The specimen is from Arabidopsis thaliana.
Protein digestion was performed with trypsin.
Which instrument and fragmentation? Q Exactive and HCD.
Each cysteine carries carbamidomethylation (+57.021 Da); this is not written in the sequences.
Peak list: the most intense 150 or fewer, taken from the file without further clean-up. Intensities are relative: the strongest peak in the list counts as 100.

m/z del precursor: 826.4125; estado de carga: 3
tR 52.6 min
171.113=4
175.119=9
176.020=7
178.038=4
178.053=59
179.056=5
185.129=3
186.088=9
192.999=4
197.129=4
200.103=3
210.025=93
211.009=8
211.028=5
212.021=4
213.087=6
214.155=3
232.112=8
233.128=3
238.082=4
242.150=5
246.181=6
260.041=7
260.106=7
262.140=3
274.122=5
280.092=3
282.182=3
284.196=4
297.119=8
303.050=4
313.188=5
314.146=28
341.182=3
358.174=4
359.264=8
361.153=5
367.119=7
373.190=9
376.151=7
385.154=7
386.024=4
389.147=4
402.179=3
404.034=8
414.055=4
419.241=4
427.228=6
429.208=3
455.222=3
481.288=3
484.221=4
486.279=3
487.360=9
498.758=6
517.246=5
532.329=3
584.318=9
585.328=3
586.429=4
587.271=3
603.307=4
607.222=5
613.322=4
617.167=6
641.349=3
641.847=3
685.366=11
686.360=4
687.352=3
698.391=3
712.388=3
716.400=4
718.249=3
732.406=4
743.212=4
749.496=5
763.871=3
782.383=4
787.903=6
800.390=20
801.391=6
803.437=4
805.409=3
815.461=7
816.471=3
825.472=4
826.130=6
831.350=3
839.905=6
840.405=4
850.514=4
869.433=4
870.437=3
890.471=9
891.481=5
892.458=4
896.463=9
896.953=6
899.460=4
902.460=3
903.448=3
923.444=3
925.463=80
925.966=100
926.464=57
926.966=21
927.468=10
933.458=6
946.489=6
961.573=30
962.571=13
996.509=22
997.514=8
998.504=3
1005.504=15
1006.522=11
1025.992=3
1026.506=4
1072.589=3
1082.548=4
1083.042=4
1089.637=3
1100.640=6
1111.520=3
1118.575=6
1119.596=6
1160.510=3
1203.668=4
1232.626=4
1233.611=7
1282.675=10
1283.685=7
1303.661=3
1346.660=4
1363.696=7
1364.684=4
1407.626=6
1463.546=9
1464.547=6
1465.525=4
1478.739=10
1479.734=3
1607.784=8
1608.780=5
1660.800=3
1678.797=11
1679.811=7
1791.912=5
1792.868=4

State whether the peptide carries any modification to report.
No modifications to list.

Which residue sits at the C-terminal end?
Lysine, symbol K.

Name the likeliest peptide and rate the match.
NAQLCVLAEDCNQPDYVKLVK (confidence 0.99)

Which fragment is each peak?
[(186.09, "b2"), (246.18, "y2"), (297.12, "b3-NH3"), (314.15, "b3"), (359.26, "y3"), (427.23, "b4"), (481.29, "y8 2+"), (487.36, "y4"), (586.43, "y5"), (587.27, "b5"), (749.50, "y6"), (782.38, "b7-NH3"), (839.91, "y14 2+"), (840.41, "y14 2+ 13C"), (896.46, "y15 2+"), (961.57, "y8"), (962.57, "y8 13C"), (1025.99, "y17 2+"), (1072.59, "y9-NH3"), (1082.55, "y18 2+"), (1083.04, "y18 2+ 13C"), (1089.64, "y9"), (1203.67, "y10"), (1346.66, "y11-NH3"), (1363.70, "y11"), (1478.74, "y12"), (1479.73, "y12 13C"), (1607.78, "y13"), (1608.78, "y13 13C"), (1660.80, "y14-H2O"), (1678.80, "y14"), (1679.81, "y14 13C"), (1791.91, "y15")]

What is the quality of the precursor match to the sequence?
The error is +2.7 ppm, given a calculated m/z of 826.4103.

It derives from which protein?
Small ribosomal subunit protein eS12y (RPS12C, Q9SKZ3), residues 59 to 79.